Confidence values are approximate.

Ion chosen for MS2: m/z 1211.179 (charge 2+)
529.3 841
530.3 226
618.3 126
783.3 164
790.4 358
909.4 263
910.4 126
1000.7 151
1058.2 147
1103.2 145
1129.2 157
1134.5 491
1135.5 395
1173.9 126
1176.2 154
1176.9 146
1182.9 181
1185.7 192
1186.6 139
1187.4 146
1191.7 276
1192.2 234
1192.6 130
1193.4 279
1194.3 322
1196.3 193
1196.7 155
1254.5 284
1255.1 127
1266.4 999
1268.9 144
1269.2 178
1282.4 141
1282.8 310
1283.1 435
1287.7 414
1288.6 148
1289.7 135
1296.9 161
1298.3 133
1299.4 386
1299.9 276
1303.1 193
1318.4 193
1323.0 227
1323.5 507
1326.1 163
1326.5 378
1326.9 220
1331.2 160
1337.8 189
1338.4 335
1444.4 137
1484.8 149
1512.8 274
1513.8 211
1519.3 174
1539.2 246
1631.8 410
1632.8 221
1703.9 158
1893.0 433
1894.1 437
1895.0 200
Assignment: [TMTpro]-LVTTAPLWTPQPPADPGSLR (confidence 90%)
PTMs: a TMTpro tag on the N-terminus; Molecular formula: C105[13C]7H178N26[15N]2O31; Intensity explained: 35%; Bond coverage: 5 of 19; Observed mass: 2420.343 Da; Cleavage: one end was not made by the enzyme
Fragment matches:
- 529.3: y5
- 909.4: y9
- 1134.5: y11
- 1631.8: y15
- 790.4: b5
- 1000.7: b7
- 1287.7: b9
- 1512.8: b11
- 1893.0: b15
- 1484.8: a11
- 618.3: b3 or y12^2
- 530.3: y5 isotope
- 910.4: y9 isotope
- 1135.5: y11 isotope
- 1288.6: b9 isotope
- 1513.8: b11 isotope
- 1632.8: y15 isotope
- 1894.1: b15 isotope

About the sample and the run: Sample from Macaca mulatta. Recorded for this sample: run type: fraction series; material: seminal fluid; mixed conditions: pre-THC, moderate THC, heavy THC and post-discontinuation samples plus pooled reference. Digestion: trypsin. Run on Orbitrap Fusion. The fragment scans are low resolution (about ±0.5 m/z).